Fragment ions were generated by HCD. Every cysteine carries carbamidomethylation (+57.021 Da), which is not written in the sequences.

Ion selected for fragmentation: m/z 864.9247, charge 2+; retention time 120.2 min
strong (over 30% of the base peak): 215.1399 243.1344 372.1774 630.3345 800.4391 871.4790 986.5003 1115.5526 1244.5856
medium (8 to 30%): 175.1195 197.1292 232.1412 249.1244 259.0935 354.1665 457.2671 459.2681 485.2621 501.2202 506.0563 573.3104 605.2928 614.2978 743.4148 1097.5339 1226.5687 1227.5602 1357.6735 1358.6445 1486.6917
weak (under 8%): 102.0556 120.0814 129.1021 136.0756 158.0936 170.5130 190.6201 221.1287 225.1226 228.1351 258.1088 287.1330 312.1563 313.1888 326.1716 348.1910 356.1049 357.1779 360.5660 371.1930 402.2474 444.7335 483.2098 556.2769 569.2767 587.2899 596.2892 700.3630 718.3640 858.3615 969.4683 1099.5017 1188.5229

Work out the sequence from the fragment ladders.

The 2+ precursor at m/z 864.9247 corresponds to a neutral mass of 1727.835 Da.

y series (read from the C-terminus; start 19.018, water plus a proton):
y1 175.1195: +156.1017 = R
y2 232.1412: +57.0217 = G
y4 402.2474: +170.1062 = a gap, perhaps A + V, or G + L/I
y5 459.2681: +57.0207 = G
y6 573.3104: +114.0423 = N
y7 630.3345: +57.0241 = G
y8 743.4148: +113.0803 = L/I
y9 800.4391: +57.0243 = G
y10 871.4790: +71.0399 = A
y11 986.5003: +115.0213 = D
y12 1115.5526: +129.0523 = E
y13 1244.5856: +129.0330 = E
y14 1357.6735: +113.0879 = L/I
Taking the last y ion from MH+ leaves 371.17 = an unassigned stretch

We read the b series from the N-terminus, starting from a proton (1.007):
b2 243.1344: +242.1271 = a gap, perhaps E + L/I, or K + N
b3 372.1774: +129.0430 = E
b4 485.2621: +113.0847 = L/I
b5 614.2978: +129.0357 = E

These singly charged ions give only part of the sequence: <242.1271>ELEEDAGLGNG<170.1062>GR. Each L may be isoleucine.

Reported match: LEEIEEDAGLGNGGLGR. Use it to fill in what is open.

242.1271 Da is LE, whose residues add up to 242.127.
170.1062 Da is GL, whose residues add up to 170.106.
The whole peptide comes to 1727.833 Da, against 1727.835 measured.

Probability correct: 99%
Annotation:
  102.0556 imm(E)
  158.0936 y1-NH3
  175.1195 y1
  215.1399 a2
  225.1226 b2-H2O
  228.1351 int. GLG
  232.1412 y2
  243.1344 b2
  259.0935 int. EE
  354.1665 b3-H2O
  357.1779 int. DAGL
  372.1774 b3
  402.2474 y4
  457.2671 a4
  459.2681 y5
  485.2621 b4
  501.2202 int. EEIE
  556.2769 y6-NH3
  573.3104 y6
  596.2892 b5-H2O
  614.2978 b5
  630.3345 y7
  743.4148 y8
  800.4391 y9
  871.4790 y10
  969.4683 y11-NH3
  986.5003 y11
  1097.5339 y12-H2O
  1115.5526 y12
  1226.5687 y13-H2O
  1227.5602 y13-NH3
  1244.5856 y13
  1357.6735 y14